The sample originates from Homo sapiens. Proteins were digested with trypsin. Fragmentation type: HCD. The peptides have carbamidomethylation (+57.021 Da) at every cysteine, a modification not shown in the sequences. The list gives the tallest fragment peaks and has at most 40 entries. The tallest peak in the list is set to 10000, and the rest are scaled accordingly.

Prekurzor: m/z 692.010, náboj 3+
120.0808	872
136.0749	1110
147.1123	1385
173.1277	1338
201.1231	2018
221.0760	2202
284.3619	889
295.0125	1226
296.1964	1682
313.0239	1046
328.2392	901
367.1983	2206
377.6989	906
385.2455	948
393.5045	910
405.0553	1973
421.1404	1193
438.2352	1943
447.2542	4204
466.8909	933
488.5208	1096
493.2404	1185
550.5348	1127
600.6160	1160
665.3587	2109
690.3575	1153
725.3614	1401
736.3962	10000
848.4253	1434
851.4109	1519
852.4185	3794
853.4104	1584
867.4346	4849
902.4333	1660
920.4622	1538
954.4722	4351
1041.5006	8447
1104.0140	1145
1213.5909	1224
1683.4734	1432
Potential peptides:
1) VTIAQ[Deamidated]GYDALSSMANIAGYK, 0.70
2) VTIAQGYDALSSMANIAGYK at M+1, 0.30
Deamidation and a 13C precursor both add about 1 Da.
Source protein: NAD(P) transhydrogenase, mitochondrial (NNT, Q13423)
Species: Homo sapiens
Precursor neutral mass: 2073.008 Da
Fragment matches, taking the likeliest candidate: 136.0749 -> imm(Y), 147.1123 -> y1, 173.1277 -> a2, 201.1231 -> b2, 296.1964 -> b3-H2O, 367.1983 -> y3, 385.2455 -> b4, 438.2352 -> y4, 665.3587 -> y6, 736.3962 -> y7, 867.4346 -> y8, 902.4333 -> b9-H2O, 954.4722 -> y9, 1041.5006 -> y10